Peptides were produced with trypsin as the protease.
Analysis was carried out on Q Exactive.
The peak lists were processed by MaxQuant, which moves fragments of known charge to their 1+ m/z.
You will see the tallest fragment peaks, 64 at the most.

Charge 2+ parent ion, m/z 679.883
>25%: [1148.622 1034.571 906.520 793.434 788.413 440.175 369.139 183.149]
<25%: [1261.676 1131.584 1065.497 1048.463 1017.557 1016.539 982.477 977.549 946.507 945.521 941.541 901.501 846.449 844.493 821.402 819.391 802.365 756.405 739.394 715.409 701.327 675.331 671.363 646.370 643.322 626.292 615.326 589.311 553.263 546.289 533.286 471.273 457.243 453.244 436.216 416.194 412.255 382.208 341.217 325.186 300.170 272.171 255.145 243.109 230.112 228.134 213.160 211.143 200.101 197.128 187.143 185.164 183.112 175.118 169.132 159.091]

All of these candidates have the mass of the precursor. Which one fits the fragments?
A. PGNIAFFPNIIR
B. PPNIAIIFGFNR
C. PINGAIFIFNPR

(C)

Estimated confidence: confident
Peaks accounted for:
* 175.118 = y1
* 272.171 = y2
* 533.286 = y4
* 646.370 = y5
* 793.434 = y6
* 906.520 = y7
* 977.549 = y8
* 1034.571 = y9
* 1148.622 = y10
* 211.143 = b2
* 325.186 = b3
* 382.208 = b4
* 453.244 = b5
* 255.145 = y2-NH3
* 1017.557 = y9-NH3
* 1131.584 = y10-NH3
* 436.216 = b5-NH3
* 183.149 = a2
* 671.363 = precursor-NH3++
* 228.134 = internal-IN
* 243.109 = internal-NGA